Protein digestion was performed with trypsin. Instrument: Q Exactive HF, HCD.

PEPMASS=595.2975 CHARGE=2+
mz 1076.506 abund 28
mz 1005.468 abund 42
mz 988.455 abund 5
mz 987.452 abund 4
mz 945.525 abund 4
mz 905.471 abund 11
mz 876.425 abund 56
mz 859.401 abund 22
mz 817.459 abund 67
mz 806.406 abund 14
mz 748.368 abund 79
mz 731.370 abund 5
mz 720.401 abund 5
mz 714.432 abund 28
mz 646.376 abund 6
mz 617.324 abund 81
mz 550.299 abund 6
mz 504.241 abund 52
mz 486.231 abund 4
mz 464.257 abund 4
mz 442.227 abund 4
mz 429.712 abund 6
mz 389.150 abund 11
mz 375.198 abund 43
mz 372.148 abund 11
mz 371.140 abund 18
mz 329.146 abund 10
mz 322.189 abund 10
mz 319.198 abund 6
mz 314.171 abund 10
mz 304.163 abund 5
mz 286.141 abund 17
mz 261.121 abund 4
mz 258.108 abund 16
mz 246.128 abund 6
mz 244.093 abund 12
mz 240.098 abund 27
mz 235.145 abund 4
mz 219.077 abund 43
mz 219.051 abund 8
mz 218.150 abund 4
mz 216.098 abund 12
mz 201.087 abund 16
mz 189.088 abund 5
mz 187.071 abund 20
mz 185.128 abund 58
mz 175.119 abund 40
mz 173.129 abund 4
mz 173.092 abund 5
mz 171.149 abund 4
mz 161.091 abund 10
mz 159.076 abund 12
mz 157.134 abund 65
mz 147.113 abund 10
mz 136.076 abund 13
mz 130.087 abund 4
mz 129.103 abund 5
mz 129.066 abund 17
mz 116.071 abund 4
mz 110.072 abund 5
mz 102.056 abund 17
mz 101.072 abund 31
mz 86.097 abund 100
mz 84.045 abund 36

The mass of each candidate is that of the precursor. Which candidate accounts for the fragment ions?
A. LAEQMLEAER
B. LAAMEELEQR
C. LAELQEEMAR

Which one? A, LAEQMLEAER. Matches (b and y ions) = 12 for A, 4 for B and 6 for C.

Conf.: very high
Fragment ions:
- 86.10: imm L/I
- 617.32: y(5)
- 748.37: y(6)
- 157.13: a(2)
- 185.13: b(2)
- 876.43: y(7)
- 504.24: y(4)
- 375.20: y(3)
- 1005.47: y(8)
- 175.12: y(1)
- 84.05: imm E-H2O
- 101.07: imm Q
- 1076.51: y(9)
- 240.10: EQ-H2O internal
- 859.40: y(7)-NH3
- 371.14: EQM-H2O internal
- 102.06: imm E
- 258.11: EQ internal
- 201.09: AE internal
- 389.15: EQM internal
- 329.15: AEQ internal
- 314.17: b(3)
- 429.71: y(7)-H2O(2+)
- 173.09: AE-CO internal
- 304.16: y(2)
- 988.46: y(8)-H2O M+1
- 987.45: y(8)-H2O
- 442.23: b(4)
- 486.23: y(4)-H2O
Looks chimeric with: NEQPAVVEFR (2+, m/z 594.81): b(2) 244.09, y(2) 322.19, b(3) 372.15, y(4) 550.30, y(6) 720.40, y(7) 817.46